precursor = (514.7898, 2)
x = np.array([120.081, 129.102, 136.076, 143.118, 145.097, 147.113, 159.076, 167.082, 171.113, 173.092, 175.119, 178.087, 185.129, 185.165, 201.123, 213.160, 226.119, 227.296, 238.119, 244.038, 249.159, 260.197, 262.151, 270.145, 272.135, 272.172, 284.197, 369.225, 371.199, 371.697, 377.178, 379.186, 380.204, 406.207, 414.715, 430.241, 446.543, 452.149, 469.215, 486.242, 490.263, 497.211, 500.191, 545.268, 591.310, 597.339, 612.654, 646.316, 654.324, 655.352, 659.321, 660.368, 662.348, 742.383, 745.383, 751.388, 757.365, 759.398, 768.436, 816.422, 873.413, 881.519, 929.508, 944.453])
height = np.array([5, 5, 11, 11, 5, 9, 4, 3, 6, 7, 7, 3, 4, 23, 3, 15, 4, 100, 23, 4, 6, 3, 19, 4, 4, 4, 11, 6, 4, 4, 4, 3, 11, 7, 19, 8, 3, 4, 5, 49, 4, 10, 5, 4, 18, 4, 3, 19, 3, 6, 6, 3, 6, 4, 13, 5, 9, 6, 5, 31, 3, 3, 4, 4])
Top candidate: VLAVTDSPAR
Conf.: 0.99
Competing matches: none found
Modifications: none | Molecular formula: C44H77N13O15 | Precursor mass error: -1.1 ppm | Bond coverage: 7 of 9 | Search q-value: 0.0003 | From protein: Solute carrier organic anion transporter family member 2B1 (SLCO2B1, O94956) | Protein positions: 314-323 | Species: Homo sapiens | Observed mass: 1027.565 Da | Residues the ladder does not order: S7-A9
Assigned peaks:
- y(1), 175.12
- a(2), 185.17
- b(2), 213.16
- b(3), 284.20
- y(4), 430.24
- y(5), 545.27
- y(6), 646.32
- y(7), 745.38
- y(8), 816.42
- y(9), 929.51

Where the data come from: The sample derives from Homo sapiens. The peptides come from proteins digested with trypsin. The fragmentation method was HCD, and the measurements were made on Orbitrap Exploris 480.